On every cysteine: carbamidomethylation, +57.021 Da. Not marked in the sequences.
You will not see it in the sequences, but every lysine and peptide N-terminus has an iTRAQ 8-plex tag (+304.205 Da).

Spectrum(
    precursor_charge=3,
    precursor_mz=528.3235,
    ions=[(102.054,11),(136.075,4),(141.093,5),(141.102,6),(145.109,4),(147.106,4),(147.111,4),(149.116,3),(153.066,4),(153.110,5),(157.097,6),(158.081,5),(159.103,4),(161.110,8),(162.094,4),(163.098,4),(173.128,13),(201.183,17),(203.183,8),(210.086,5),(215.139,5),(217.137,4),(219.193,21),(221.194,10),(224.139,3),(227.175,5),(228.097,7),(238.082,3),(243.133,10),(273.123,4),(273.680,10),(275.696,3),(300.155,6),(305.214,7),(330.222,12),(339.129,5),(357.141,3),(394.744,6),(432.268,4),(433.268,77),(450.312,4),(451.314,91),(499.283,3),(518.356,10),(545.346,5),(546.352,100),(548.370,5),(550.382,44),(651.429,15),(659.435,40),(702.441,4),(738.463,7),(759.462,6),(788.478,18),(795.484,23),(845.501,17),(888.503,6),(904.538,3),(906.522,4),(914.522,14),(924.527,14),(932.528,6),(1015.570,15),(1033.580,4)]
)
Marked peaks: 451.314 (y1 +K), 550.382 (y2 +V), 275.696 (y2++), 651.429 (y3 +T), 738.463 (y4 +S), 795.484 (y5 +G), 924.527 (y6 +E), 433.268 (b1 +Q), 546.352 (b2 +I), 659.435 (b3 +L), 788.478 (b4 +E), 845.501 (b5 +G), 932.528 (b6 +S), 1033.580 (b7 +T), 906.522 (y6-H2O), 914.522 (b6-H2O), 1015.570 (b7-H2O), 518.356 (a2), 904.538 (a6), 215.139 (int LE-CO), 227.175 (int IL), 243.133 (int LE), 300.155 (int LEG), 102.054 (imm E), 305.214 (cleaved tag)
Candidate: QILEGSTVK
How sure: 99%
Calculated mass: 1581.9551 Da
Precursor mass error: -4.1 ppm
Matched intensity: 70%
Neutral mass: 1581.949 Da
Stretches of unproven order: none

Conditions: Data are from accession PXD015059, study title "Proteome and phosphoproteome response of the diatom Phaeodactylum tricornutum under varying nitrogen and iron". organism=Phaeodactylum tricornutum. Recorded for this sample: material: cells; fraction: fraction 4. Acquired on LTQ Orbitrap Velos.